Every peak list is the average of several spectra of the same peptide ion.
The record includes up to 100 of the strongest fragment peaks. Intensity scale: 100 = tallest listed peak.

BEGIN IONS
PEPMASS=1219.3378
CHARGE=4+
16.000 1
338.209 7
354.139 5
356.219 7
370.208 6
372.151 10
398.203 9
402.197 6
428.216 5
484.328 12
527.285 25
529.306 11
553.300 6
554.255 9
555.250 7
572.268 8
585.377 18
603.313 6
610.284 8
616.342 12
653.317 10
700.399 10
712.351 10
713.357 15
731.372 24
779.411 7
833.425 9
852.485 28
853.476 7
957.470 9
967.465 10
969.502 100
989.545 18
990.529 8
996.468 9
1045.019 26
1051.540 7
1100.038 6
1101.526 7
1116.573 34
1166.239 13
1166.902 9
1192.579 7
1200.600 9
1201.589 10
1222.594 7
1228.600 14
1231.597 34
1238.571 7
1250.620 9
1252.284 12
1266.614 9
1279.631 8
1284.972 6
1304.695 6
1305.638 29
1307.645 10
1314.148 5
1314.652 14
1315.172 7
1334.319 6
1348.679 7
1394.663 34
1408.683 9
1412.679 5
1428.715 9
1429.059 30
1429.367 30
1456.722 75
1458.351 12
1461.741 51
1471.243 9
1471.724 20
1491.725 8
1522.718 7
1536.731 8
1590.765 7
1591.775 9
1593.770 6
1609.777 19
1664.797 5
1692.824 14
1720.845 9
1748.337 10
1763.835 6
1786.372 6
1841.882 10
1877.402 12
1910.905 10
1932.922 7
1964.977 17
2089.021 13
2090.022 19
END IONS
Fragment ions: 398.20 is PSGGV internal | 402.20 is b4 | 529.31 is y4 | 572.27 is b6-H2O | 603.31 is PTSFVA internal | 616.34 is y5 | 731.37 is y14++ | 779.41 is y6 | 989.55 is y8 | 996.47 is y20++ | 1045.02 is y21++ | 1100.04 is y22-H2O++ | 1116.57 is y10-NH3 | 1166.24 is y35+++ | 1192.58 is b12 | 1284.97 is y38+++ | 1307.65 is y12 | 1429.06 is y42+++ | 1461.74 is y14 | 1491.73 is y44+++ | 1590.77 is y15 | 1591.78 is y15 isotope | 1841.88 is y36++ | 1877.40 is y37++ | 2089.02 is y21 | 2090.02 is y21 isotope
Peptide call: ISNSTSPTSFVAWGGGAGTTHLN[Deamidated]VQWQPSGGVTEPGSSGSPIYSPEKR
Conf.: 0.90
Alternatives: none in contention
Calculated mass: 4873.3220 Da | Matched intensity: 29%

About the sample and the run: Origin (species): Escherichia coli. Frag. method: HCD.